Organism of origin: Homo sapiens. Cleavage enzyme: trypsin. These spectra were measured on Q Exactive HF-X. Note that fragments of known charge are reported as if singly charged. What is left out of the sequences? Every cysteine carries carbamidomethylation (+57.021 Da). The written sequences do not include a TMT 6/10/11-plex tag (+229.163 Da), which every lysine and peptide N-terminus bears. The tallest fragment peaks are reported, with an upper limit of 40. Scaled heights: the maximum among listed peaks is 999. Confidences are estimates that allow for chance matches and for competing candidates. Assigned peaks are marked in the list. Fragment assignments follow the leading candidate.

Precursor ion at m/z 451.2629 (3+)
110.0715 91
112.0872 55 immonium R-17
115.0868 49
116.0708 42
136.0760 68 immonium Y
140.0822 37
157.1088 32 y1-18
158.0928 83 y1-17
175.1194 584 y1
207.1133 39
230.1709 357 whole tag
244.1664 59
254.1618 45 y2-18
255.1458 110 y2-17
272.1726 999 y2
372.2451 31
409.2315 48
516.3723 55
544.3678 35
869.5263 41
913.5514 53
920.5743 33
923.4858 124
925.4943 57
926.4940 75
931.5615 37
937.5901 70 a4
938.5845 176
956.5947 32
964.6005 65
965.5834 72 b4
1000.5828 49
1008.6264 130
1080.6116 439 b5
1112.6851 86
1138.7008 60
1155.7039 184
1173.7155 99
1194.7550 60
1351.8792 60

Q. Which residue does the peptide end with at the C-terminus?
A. Arginine, i.e. R.

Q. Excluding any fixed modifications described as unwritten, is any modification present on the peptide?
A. No, none to report.

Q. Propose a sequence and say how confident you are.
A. YKSQDPR
Probability: 0.90

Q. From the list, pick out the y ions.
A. y1 and y2.